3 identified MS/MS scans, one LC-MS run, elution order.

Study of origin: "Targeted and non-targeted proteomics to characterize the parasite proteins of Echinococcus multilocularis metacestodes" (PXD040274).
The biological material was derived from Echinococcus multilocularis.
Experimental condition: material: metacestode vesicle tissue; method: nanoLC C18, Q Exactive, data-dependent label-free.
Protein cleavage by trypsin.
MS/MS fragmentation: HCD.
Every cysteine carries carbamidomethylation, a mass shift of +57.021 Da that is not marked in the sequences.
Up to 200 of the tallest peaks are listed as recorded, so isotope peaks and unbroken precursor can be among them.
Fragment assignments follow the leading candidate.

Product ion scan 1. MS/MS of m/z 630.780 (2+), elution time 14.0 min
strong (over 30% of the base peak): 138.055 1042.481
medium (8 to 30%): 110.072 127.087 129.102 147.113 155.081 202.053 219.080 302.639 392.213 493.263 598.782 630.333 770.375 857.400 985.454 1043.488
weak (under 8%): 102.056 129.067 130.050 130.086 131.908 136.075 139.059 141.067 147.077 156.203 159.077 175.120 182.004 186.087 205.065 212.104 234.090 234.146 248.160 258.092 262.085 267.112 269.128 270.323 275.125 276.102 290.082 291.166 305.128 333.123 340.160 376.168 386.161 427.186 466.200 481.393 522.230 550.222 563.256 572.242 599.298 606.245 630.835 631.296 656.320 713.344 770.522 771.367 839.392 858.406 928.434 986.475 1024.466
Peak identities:
147.113,y1
234.146,y2
291.166,y3
392.213,y4
493.263,y5
656.320,y6
713.344,y7
770.375,y8
857.400,y9
928.434,y10
985.454,y11
1042.481,y12
219.080,b2
276.102,b3
333.123,b4
129.102,y1-H2O
130.086,y1-NH3
839.392,y9-H2O
1024.466,y12-H2O
155.081,b2-CH4SO
212.104,b3-CH4SO
258.092,b3-H2O
340.160,b5-CH4SO
305.128,a4
598.782,precursor-CH4SO 2+
186.087,int GGA
262.085,int M[Oxidation]GG
136.075,immonium Y
858.406,y9 13C
1043.488,y12 13C
Suggested sequence: AM[Oxidation]GGASGGYTTGSK 0.99

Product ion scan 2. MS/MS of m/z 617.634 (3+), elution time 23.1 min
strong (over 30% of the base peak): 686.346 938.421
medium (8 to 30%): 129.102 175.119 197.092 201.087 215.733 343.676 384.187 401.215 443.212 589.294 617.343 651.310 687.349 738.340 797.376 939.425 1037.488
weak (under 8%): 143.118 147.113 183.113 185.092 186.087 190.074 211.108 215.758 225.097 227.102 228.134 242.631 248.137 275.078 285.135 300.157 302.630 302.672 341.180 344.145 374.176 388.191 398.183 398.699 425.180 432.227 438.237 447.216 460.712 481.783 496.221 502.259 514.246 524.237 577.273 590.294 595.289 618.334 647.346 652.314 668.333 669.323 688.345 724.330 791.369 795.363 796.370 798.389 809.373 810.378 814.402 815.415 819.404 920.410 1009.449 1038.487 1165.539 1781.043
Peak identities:
175.119,y1
401.215,y3
502.259,y4
589.294,y5
686.346,y6
343.676,y6 2+
814.402,y7
669.323,y12 2+
344.145,b3
443.212,b4
514.246,b5
651.310,b6
738.340,b7
809.373,b8
938.421,b9
1037.488,b10
1165.539,b11
384.187,y3-NH3
242.631,y4-H2O 2+
668.333,y6-H2O
797.376,y7-NH3
398.699,y7-H2O 2+
197.092,b2-H2O
791.369,b8-H2O
920.410,b9-H2O
460.712,b9-H2O 2+
185.092,int PS
201.087,int AE
225.097,int HS
227.102,int PE
228.134,int VQ
300.157,int AEV
425.180,int HSAE
590.294,y5 13C
652.314,b6 13C
687.349,y6 13C
810.378,b8 13C
939.425,b9 13C
1038.487,b10 13C
Suggested sequence: [Acetyl]-TAEVAHSAEVQPSTPER 0.99

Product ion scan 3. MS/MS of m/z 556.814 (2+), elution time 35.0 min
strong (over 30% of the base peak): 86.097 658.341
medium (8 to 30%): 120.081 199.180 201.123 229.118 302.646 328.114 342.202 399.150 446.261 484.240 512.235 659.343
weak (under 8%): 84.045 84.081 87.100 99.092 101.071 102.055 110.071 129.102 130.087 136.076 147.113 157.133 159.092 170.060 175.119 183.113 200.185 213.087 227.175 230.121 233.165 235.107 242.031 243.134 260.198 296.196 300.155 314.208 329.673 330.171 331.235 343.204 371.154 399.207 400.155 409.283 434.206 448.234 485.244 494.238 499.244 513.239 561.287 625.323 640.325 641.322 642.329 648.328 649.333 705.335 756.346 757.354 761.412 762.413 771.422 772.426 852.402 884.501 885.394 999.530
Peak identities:
147.113,y1
260.198,y2
331.235,y3
446.261,y4
561.287,y5
658.341,y6
329.673,y6 2+
771.422,y7
884.501,y8
999.530,y9
229.118,b2
342.202,b3
129.102,y1-H2O
130.087,y1-NH3
640.325,y6-H2O
201.123,a2
314.208,a3
199.180,int LL-CO
213.087,int PD
227.175,int LL
300.155,int DAL
328.114,int PDD
399.150,int PDDA
512.235,int PDDAL
84.081,immonium K-NH3
86.097,immonium L/I
87.100,immonium L/I 13C
200.185,int LL-CO 13C
230.121,b2 13C
343.204,b3 13C
400.155,int PDDA 13C
513.239,int PDDAL 13C
659.343,y6 13C
772.426,y7 13C
Suggested sequence: IDLLPDDALK 0.99